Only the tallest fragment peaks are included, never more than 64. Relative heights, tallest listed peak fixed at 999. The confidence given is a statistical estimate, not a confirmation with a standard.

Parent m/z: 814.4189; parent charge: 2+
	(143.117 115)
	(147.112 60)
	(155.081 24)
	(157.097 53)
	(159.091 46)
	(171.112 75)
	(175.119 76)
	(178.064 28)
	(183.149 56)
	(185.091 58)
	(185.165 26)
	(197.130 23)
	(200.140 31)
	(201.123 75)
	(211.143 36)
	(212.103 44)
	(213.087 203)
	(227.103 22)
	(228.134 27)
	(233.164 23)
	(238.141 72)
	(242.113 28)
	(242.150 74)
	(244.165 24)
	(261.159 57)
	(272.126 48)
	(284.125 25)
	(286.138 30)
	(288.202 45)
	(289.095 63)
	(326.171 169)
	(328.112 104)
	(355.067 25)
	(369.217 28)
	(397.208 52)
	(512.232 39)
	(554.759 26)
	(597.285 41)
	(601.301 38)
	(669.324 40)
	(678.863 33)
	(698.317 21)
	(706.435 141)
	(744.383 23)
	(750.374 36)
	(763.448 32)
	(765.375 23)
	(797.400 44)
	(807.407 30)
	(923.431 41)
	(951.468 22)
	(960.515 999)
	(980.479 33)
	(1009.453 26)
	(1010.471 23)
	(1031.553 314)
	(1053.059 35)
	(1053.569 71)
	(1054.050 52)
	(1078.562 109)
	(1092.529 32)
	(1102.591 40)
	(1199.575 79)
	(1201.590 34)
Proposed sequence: GVDPDLAPLENFNVK
Estimated confidence: secure
Close rivals: -
Modified residues: none
Monoisotopic mass: 1626.8253 Da
Precursor error: -1.3 ppm
Explained intensity: 45%
Backbone bonds with an ion: 7 of 14
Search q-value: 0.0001
Protein's organism: Homo sapiens
Neutral mass: 1626.823 Da
Residues the ladder does not order: G1-V2, P4-L6, E10-V14
Ion assignments:
- 147.112: y1
- 157.097: b2
- 272.126: b3
- 326.171: internal-PDL
- 328.112: internal-DPD
- 397.208: internal-PDLA
- 597.285: b6
- 601.301: internal-PLENF
- 678.863: y12++
- 750.374: y6
- 765.375: b8
- 960.515: y8
- 1031.553: y9

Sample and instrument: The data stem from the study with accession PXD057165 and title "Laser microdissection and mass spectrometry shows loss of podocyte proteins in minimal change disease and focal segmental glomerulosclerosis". The sample was obtained from Homo sapiens. Sample details: material: kidney glomeruli (laser-microdissected, FFPE biopsy); clinical group: membranous nephropathy. Cleaved with trypsin. Mass spectrometer used: Q Exactive.